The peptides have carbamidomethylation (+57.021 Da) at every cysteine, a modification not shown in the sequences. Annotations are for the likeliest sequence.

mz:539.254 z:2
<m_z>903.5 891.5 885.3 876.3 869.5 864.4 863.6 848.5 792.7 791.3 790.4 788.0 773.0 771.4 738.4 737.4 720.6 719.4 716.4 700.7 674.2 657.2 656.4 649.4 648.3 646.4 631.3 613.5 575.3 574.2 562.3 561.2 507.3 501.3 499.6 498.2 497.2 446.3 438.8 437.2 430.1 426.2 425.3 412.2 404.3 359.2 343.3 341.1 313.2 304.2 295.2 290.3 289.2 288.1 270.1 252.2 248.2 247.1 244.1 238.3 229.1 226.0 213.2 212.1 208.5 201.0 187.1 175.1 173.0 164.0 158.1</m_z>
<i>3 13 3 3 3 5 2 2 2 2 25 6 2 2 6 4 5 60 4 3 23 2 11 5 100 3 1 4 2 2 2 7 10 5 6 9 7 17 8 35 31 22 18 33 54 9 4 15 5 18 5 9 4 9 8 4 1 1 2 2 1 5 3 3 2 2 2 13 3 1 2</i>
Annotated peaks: {"175.1": "y1+ +R", "290.3": "y2+ +D", "404.3": "y3+ +N", "648.3": "y5+ +IM", "719.4": "y6+ +A", "790.4": "y7+ +A", "891.5": "y8+ +T", "446.3": "y8++", "187.1": "b2+ +GE", "288.1": "b3+ +T", "359.2": "b4+ +A", "430.1": "b5+ +A", "674.2": "b7+ +IM", "903.5": "b9+ +ND", "437.2": "y8-H2O++", "270.1": "b3-H2O+", "341.1": "b4-H2O+", "412.2": "b5-H2O+", "656.4": "b7-H2O+", "771.4": "b8-NH3+", "885.3": "b9-H2O+", "646.4": "a7+", "649.4": "y5+ 13C", "657.2": "b7-H2O+ 13C", "720.6": "y6+ 13C", "791.3": "y7+ 13C"}
Best candidate: GETAAIMNDR
ID confidence: 98%
Modifications: none | Chemical formula: C42H72N14O17S | Calculated mass: 1076.4921 Da | Intensity explained: 70% | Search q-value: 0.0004 | Order not shown by the fragments: G1-E2, I6-M7

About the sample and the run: Sample from Bacillus subtilis subsp. subtilis str. 168. Sample details: strain: 168; material: cells; medium: LB; extract: anti-FLAG affinity pull-down, in-gel tryptic digest. The peptides come from proteins digested with trypsin. The measurements were made on Q Exactive Plus. Expect fragment mass errors of up to 0.5 m/z.